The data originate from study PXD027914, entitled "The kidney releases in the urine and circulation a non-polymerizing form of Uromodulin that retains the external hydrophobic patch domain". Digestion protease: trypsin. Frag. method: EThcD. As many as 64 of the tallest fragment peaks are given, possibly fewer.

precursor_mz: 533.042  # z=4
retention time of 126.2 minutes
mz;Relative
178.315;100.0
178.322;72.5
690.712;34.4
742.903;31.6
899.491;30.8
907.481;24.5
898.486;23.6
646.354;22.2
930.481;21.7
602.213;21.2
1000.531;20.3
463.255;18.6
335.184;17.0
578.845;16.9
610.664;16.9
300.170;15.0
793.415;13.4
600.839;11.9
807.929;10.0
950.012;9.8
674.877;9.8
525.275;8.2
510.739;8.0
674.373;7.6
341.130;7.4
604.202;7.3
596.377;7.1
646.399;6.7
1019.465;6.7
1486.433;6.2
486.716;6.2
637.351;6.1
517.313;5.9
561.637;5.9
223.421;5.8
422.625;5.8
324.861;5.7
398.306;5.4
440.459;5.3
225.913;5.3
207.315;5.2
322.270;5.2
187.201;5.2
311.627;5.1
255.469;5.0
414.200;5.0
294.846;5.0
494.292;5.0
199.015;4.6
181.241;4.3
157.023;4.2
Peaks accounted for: 300.170 [b2] | 335.184 [z3] | 517.313 [c4] | 600.839 [z11++] | 610.664 [y16+++] | 646.354 [c5] | 646.399 [z6] | 674.373 [z12++] | 674.877 [z12++ isotope] | 742.903 [z13++] | 898.486 [c15++] | 907.481 [z16++] | 930.481 [c7] | 1000.531 [c17++]
Peptide: LWSIEHFDVKPDVIVFGK
Confidence: highly likely, 90%
Calculated mass: 2128.1357 Da
Share of listed intensity explained: 33%
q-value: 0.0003
Neutral mass: 2128.139 Da
Stretches of unproven order: L1-W2, S3-I4, D8-D12, V13-V15, F16-G17